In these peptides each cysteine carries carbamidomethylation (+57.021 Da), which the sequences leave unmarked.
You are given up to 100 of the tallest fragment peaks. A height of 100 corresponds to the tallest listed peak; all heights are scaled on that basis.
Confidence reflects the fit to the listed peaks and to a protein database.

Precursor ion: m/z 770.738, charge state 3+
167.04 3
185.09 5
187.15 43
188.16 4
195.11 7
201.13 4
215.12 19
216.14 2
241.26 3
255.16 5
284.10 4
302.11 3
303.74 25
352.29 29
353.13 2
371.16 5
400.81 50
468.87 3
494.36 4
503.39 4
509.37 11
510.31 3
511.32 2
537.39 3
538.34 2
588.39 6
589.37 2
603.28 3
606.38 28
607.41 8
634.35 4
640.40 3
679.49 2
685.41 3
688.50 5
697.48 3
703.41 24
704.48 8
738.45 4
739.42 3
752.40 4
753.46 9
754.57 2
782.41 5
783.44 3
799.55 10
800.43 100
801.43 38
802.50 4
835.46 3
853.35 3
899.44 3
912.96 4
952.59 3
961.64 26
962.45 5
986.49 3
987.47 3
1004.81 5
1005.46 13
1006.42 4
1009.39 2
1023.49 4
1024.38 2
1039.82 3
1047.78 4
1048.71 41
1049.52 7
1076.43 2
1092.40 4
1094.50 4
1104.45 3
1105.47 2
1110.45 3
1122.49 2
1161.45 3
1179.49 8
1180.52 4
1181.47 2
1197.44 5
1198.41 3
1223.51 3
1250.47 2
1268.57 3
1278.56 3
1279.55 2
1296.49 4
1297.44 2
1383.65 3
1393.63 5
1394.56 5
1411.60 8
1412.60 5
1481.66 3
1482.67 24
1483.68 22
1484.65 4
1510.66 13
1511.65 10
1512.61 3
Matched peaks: y1 at 185.09, y5 at 509.37, y6 at 606.38, y6 2+ at 303.74, y7 at 703.41, y7 2+ at 352.29, y8 at 800.43, y8 2+ at 400.81, y9 at 899.44, y10 at 986.49, y18 2+ at 912.96, y19 2+ at 961.64, y20 2+ at 1005.46, y21 2+ at 1048.71, b2 at 215.12, b3 at 302.11, b8 at 853.35, b11 at 1094.50, b12 at 1223.51, b14 at 1411.60, b15 at 1510.66, y7-H2O at 685.41, y8-H2O at 782.41, b3-H2O at 284.10, b4-H2O at 371.16, b8-H2O at 835.46, b14-H2O at 1393.63, a2 at 187.15, y5 M+1 at 510.31, y6 M+1 at 607.41, y7 M+1 at 704.48, y8 M+1 at 801.43, b14-H2O M+1 at 1394.56, b14 M+1 at 1412.60, b15 M+1 at 1511.65
Best candidate: TLSSPSNR[Label:13C(6)15N(4)]PSGETSVPPPPAVGR[Label:13C(6)15N(4)] - very strong, 99%
Mods: a heavy SILAC label on R8 and a heavy SILAC label on R23; Monoisotopic mass: 2309.1879 Da; Matched intensity: 67%; Species: Homo sapiens; Observed mass: 2309.192 Da

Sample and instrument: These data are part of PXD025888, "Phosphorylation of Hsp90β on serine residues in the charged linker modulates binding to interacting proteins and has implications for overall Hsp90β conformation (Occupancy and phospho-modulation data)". This one is from Homo sapiens. The instrument in this experiment was Orbitrap Fusion. Fragment masses are of low resolution, good to about 0.5 m/z.